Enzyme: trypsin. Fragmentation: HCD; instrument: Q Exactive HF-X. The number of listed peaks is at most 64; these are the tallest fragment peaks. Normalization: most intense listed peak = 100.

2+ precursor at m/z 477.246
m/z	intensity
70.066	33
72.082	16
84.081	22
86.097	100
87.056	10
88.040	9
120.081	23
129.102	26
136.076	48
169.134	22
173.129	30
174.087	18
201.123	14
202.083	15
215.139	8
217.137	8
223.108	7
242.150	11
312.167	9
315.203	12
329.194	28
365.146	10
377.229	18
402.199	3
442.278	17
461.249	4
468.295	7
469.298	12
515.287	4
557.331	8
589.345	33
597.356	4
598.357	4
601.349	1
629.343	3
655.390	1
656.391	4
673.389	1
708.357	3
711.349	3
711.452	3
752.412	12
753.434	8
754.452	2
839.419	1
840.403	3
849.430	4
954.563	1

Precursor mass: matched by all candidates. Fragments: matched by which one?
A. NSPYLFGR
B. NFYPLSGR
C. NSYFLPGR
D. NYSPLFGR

Answer: C (NSYFLPGR). b and y ions matched to peaks: 2 for A, 0 for B, 6 for C and 2 for D.

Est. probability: 95%
Assignments:
329.194: y3+
442.278: y4+
589.345: y5+
752.412: y6+
202.083: b2+
365.146: b3+
312.167: y3-NH3+
87.056: a1+
174.087: a2+
70.066: Imm-P
86.097: Imm-L/I
120.081: Imm-F
136.076: Imm-Y